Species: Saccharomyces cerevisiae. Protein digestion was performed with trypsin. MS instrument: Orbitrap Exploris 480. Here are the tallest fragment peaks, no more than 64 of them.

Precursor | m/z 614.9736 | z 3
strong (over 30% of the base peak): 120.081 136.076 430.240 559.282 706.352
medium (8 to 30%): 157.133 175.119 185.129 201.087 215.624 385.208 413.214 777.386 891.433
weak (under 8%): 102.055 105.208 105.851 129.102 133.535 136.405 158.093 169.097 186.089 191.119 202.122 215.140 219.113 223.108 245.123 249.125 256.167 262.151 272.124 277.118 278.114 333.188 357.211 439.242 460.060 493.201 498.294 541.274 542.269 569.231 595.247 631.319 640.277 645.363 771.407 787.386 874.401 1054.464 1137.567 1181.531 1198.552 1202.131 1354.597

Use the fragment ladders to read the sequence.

The precursor appears at m/z 614.9736 with charge 3+; its neutral mass is 1841.899 Da.

The y-ion series, read from the C-terminus, with a start of 19.018 (water plus a proton):
y1 175.119: +156.101 = R
y2 262.151: +87.032 = S
y3 333.188: +71.037 = A
y4 430.240: +97.052 = P
y5 559.282: +129.042 = E
y6 706.352: +147.070 = F
y7 777.386: +71.034 = A
y8 891.433: +114.047 = N
y ion 1198.552: +307.119 = a gap that could be C(+57.02) + F
What is left from the last y ion to MH+: 644.35 = a gap, not read here

b-ion series, N-terminus onward, starting at 1.007 (a proton):
b2 185.129: +184.122 = a gap that could be A + L/I
b3 256.167: +71.038 = A
b4 385.208: +129.041 = perhaps E
b5 498.294: +113.086 = L/I
b6 645.363: +147.069 = F
b ion 1137.567: +492.204 = a gap, not read here

Together the steps give <184.122>A<129.041>LF<307.119>NAFEPASR, with each open stretch written as its mass. Read L as L or I.

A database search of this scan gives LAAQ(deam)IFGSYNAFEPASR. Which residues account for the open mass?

184.122: LA, 184.121 by calculation
129.041: Q(deam), 129.043 by calculation
307.119: GSY, 307.117 by calculation
Total: 1841.895 Da calculated, 1841.899 Da from the precursor.

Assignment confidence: 0.99
Identified fragments:
102.055 imm(E)
120.081 imm(F)
136.076 imm(Y)
157.133 a2
158.093 y1-NH3
169.097 int PA
175.119 y1
185.129 b2
186.089 int NA
191.119 int AF-CO
201.087 int AQ(deam)
215.624 y4^2
219.113 int AF
245.123 y2-NH3
249.125 int FE-CO
256.167 b3
262.151 y2
272.124 int AAQ(deam)
277.118 int FE
278.114 int YN
333.188 y3
357.211 a4
385.208 b4
413.214 y4-NH3
430.240 y4
498.294 b5
541.274 y5-H2O
559.282 y5
645.363 b6
706.352 y6
771.407 b8-H2O
777.386 y7
874.401 y8-NH3
891.433 y8
1137.567 b11
1181.531 y11-NH3
1198.552 y11